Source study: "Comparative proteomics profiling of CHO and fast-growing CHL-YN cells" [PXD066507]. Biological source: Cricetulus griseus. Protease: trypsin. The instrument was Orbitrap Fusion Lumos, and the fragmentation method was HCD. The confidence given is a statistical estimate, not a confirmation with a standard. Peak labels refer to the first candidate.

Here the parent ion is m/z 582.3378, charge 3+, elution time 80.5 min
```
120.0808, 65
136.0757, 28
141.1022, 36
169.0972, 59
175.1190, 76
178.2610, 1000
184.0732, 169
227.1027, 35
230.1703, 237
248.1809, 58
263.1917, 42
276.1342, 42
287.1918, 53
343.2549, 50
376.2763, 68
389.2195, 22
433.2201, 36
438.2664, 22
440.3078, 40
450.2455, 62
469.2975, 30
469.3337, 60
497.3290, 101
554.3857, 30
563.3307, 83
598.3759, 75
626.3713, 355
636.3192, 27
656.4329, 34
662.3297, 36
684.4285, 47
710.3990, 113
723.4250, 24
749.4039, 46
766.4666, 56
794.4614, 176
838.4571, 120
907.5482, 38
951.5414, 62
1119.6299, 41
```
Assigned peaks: 175.12 y1+ +R | 450.25 y3+ +FQ | 563.33 y4+ +L | 710.40 y5+ +F | 838.46 y6+ +Q | 951.54 y7+ +L | 1119.63 y9+ +PA | 287.19 b1+ +(tmt)-G | 497.33 b3+ +PL | 626.37 b4+ +E | 723.43 b5+ +P | 794.46 b6+ +A | 907.55 b7+ +L | 433.22 y3-NH3+ | 469.33 a3+ | 598.38 a4+ | 766.47 a6+ | 389.22 internal-LQF | 120.08 Imm-F | 230.17 cleaved tag
Peptide call: (tmt)-GPLEPALQFLFQR, high, 99%
Chemical formula: C80[13C]4H130N19[15N]O20
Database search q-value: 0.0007
Protein: Monofunctional C1-tetrahydrofolate synthase, mitochondrial (Mthfd1l, G3GU10)
Organism: Cricetulus griseus
Order taken from the database: P2-L3, F11-Q12